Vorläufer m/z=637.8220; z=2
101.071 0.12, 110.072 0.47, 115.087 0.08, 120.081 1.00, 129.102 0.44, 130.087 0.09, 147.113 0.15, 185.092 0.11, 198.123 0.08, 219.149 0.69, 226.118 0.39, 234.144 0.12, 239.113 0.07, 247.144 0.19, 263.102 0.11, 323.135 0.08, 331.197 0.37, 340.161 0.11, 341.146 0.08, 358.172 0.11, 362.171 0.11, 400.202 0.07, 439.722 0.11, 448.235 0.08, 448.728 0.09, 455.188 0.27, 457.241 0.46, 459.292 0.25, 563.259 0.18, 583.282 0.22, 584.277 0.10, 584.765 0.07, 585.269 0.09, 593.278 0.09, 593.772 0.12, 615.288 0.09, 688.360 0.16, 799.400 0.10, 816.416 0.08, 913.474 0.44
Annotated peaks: y1 +K (147.113), y2 +S (234.144), y3 +P (331.197), y4 +K (459.292), y6 +ND (688.360), y7 +Q (816.416), y8 +P (913.474), y8++ (457.241), b2 +VF (247.144), b3 +D (362.171), y1-H2O (129.102), y1-NH3 (130.087), y7-NH3 (799.400), y7-NH3++ (400.202), y8-H2O++ (448.235), y8-NH3++ (448.728), a2 (219.149), internal-PS (185.092), internal-PQ-CO (198.123), internal-PQ (226.118), internal-FD (263.102), internal-PQN (340.161), internal-DPQ (341.146), internal-NDK (358.172), internal-DPQN (455.188), internal-PQNDK (583.282), imm(Q) (101.071), imm(F) (120.081)
Interpretation: VFDPQNDKPSK - near certain, 99%
Modified residues: none
Formula: C56H87N15O19
Precursor mass error: -0.6 ppm
Cleavages seen: 8 of 10
Protein match: Actin-related protein 2/3 complex subunit 3 (ARPC3, O15145)
Protein positions: 148-158
Precursor neutral mass: 1273.629 Da
Residues the ladder does not order: V1-F2, N6-D7

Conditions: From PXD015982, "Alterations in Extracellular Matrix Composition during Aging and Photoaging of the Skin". The sample comes from Homo sapiens. The sample: material: skin, hip; extract: cellular fraction (NaCl/CHAPS). Digested with trypsin. The spectra were recorded on LTQ Orbitrap Velos.